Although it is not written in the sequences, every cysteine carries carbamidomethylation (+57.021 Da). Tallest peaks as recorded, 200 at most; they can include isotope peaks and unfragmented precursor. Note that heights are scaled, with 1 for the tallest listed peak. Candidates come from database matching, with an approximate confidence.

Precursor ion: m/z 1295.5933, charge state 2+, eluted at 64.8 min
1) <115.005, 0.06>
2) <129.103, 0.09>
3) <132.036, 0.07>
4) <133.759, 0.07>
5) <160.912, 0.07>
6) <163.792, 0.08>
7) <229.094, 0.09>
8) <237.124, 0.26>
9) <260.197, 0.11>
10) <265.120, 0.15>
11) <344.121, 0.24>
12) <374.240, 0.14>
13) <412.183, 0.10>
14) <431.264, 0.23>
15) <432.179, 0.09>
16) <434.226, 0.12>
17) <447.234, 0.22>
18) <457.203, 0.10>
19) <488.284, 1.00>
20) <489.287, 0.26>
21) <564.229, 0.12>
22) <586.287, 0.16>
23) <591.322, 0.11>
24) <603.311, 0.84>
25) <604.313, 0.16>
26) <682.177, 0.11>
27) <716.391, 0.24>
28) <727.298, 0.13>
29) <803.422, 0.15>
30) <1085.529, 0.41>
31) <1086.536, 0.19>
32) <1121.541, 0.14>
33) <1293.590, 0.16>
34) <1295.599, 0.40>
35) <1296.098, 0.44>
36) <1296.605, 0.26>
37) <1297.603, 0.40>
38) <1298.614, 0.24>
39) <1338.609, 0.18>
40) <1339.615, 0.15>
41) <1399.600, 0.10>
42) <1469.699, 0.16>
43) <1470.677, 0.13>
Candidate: TYTESYIARPDGDCASSLN[Deamidated]GGNIK
P(correct): 90%
Modified residues: deamidation on N19; Chemical formula: C108H168N30O42S; Calculated mass: 2589.1653 Da; Error: +2.6 ppm; Share of listed intensity explained: 78%; Cleavages seen: 11 of 23; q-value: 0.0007; From protein: Zinc finger C2HC domain-containing protein 1A (ZC2HC1A, Q96GY0); Taxon: Homo sapiens; Stretches of unproven order: T1-Y2, T3-R9, P10-D11, G12-D13, C14-S16, I23-K24
Peaks accounted for: y5 at 488.284, y6 at 603.311, parent²⁺+i at 1296.098, b9 at 1085.529, parent²⁺ at 1295.599, b11 at 1297.603, parent²⁺+2i at 1296.605, a2 at 237.124, y5+i at 489.287, b11+i at 1298.614, internal N[Deamidated]GGN at 344.121, y7 at 716.391, y4 at 431.264, b9+i at 1086.536, y6-NH3 at 586.287, y6+i at 604.313, y13 at 1293.590, b2 at 265.120, y8 at 803.422, y3 at 374.240, y11 at 1121.541, b6-H2O at 727.298, b5-H2O at 564.229, y2 at 260.197, internal GGN at 229.094, y1-H2O at 129.103

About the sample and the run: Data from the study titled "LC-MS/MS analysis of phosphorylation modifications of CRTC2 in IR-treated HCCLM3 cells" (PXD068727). The sample is from Homo sapiens. Digestion enzyme: trypsin. Peptides were fragmented with HCD and the spectra were recorded on Orbitrap Eclipse.